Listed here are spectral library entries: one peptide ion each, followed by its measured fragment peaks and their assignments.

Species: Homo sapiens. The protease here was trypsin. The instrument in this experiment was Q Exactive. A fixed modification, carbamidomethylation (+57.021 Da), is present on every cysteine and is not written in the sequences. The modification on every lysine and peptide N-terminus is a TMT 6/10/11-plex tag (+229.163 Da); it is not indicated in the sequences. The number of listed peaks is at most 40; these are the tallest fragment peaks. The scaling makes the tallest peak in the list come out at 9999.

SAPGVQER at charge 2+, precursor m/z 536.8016
542.313, int 9999 b4
175.119, int 9219 y1
230.170, int 9119 whole tag
915.465, int 6855
388.238, int 6265 b2
299.061, int 5766
914.466, int 4981
685.362, int 4673 y6
613.386, int 4659 a5
317.202, int 4383 b1
641.381, int 3600 b5
158.092, int 3555 y1-17
360.244, int 3042 a2
167.055, int 2686
116.070, int 2334
668.335, int 2288 y6-17
188.159, int 2256
289.207, int 2254 a1
155.081, int 2233 internal-PG
382.208, int 2131 internal-PGVQ
843.430, int 1942
254.150, int 1907 internal-PGV
345.975, int 1766
769.439, int 1586 b6
756.401, int 1570 y7
897.444, int 1565
112.087, int 1511 imm R-17
226.154, int 1435
176.159, int 1430
115.086, int 1400
110.071, int 1389
397.182, int 1378
344.976, int 1367
376.275, int 1321
149.045, int 1311
258.108, int 1089 internal-QE
175.156, int 1063
511.250, int 1010 internal-PGVQE
625.329, int 967
269.124, int 912
ID confidence: very strong, 99%

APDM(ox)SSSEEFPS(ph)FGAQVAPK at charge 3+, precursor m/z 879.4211
473.328, int 9999 y2
230.170, int 6503 whole tag
376.275, int 4392 y1
544.365, int 3779 y3
120.081, int 2946 imm F
513.287, int 2329 b3
302.114, int 2131
301.207, int 1946 b1
1115.504, int 1639 b9-64
643.433, int 1598 y4
373.151, int 1304
1179.506, int 1069 b9
167.081, int 1012
273.212, int 895 a1
217.097, int 890
248.181, int 830
1234.580, int 798
986.464, int 740 b8-64
176.160, int 734
110.071, int 730
257.124, int 703 internal-GAQ
200.103, int 668 internal-AQ
834.389, int 654 b6
345.157, int 651
1262.577, int 615 b10-64
771.494, int 574 y5
1087.511, int 560
1326.572, int 545 b10
188.159, int 538
286.154, int 531
274.118, int 531
237.168, int 522 y2^2+
175.119, int 519
136.076, int 515
660.322, int 505 b4
314.151, int 497
570.267, int 480
683.356, int 462 b5-64
442.210, int 461
501.210, int 440
ID confidence: very strong, 98%

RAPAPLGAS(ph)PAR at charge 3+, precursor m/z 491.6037
254.657, int 9999
299.205, int 8110
469.261, int 7665
175.119, int 7382 y1
230.170, int 7365 whole tag
440.282, int 7273 b2-17
447.312, int 6989
269.663, int 6504
540.289, int 6239 y6-98
608.371, int 6111 b4-17
331.218, int 5984
343.208, int 5034 y3
376.275, int 4751
268.655, int 4714
562.340, int 4376
361.729, int 4058 b5^2+
446.781, int 4035 b7^2+
516.811, int 4015 b9-98^2+
653.373, int 3746 y7-98
404.273, int 3665
367.895, int 3602
633.378, int 3307
183.149, int 3284
750.425, int 3145 y8-98
464.947, int 3093
458.943, int 3064 precursor-98^3+
215.160, int 2913
260.658, int 2858
597.402, int 2748 a4
193.639, int 2601 b1^2+
625.399, int 2534 b4
558.299, int 2487
580.376, int 2250
313.203, int 2121 b4^2+
248.181, int 2081
418.271, int 2051 b6^2+
369.245, int 2033
326.182, int 2028 y3-17
551.340, int 1996
110.071, int 1967
ID confidence: very strong, 99%

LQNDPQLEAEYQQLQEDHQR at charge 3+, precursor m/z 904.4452
700.379, int 9999 b4
440.235, int 4018 y3
230.169, int 3725 whole tag
925.497, int 3523 b6
136.075, int 2355 imm Y
343.253, int 2318 b1
226.118, int 2208 internal-PQ
175.118, int 1891 y1
115.086, int 1643
471.311, int 1382 b2
315.258, int 1366 a1
585.354, int 1136 b3
897.493, int 925 a6
812.360, int 914 y6
110.071, int 898 imm H
705.357, int 859
243.133, int 737 internal-LE
555.261, int 720 y4
684.304, int 683 y5
303.176, int 676 y2
704.354, int 669
797.431, int 649 b5
683.353, int 638 b4-17
699.425, int 626
1053.505, int 589 y8
1167.618, int 560 b8
292.128, int 558 internal-YQ
1650.822, int 551
1038.574, int 533 b7
1465.703, int 480
201.086, int 475 internal-EA
399.220, int 456
1344.621, int 451 y10
423.207, int 435 y3-17
1108.532, int 423
1181.558, int 417 y9
1036.480, int 400 y8-17
158.092, int 383 y1-17
181.096, int 380
350.693, int 379
ID confidence: very strong, 99%